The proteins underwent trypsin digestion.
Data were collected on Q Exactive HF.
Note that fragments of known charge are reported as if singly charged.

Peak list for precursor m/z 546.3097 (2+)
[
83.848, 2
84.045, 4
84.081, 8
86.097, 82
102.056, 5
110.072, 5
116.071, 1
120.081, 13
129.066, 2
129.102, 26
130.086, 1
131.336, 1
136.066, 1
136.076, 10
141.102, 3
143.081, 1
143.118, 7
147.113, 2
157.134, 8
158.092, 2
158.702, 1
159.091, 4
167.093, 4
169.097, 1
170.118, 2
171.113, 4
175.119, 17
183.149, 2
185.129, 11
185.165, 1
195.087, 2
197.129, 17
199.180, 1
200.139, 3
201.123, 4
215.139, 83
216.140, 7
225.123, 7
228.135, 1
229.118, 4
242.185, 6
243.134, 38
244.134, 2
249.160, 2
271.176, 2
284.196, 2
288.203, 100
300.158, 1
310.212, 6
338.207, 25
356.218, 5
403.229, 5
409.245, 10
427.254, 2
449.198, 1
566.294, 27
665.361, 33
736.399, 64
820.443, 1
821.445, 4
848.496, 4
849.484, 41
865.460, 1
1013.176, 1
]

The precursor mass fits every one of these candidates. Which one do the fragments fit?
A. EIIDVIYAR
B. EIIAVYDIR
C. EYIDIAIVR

B, i.e. EIIAVYDIR. The b and y ions that match come to 5 for A, 10 for B and 1 for C.

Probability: 99%
Peak assignments:
| m/z | ion |
|---|---|
| 84.045 | immonium E-18 |
| 86.097 | immonium L/I |
| 102.056 | a1 |
| 136.076 | immonium Y |
| 143.118 | internal-AV-28 |
| 157.134 | internal-IA-28 |
| 158.092 | y1-17 |
| 171.113 | internal-AV |
| 175.119 | y1 |
| 185.129 | internal-IA |
| 201.123 | internal-DI-28 |
| 215.139 | a2 |
| 216.140 | a2 13C |
| 225.123 | b2-18 |
| 229.118 | internal-DI |
| 243.134 | b2 |
| 271.176 | y2-17 |
| 284.196 | internal-IAV |
| 288.203 | y2 |
| 338.207 | b3-18 |
| 356.218 | b3 |
| 403.229 | y3 |
| 409.245 | b4-18 |
| 427.254 | b4 |
| 566.294 | y4 |
| 665.361 | y5 |
| 736.399 | y6 |
| 849.484 | y7 |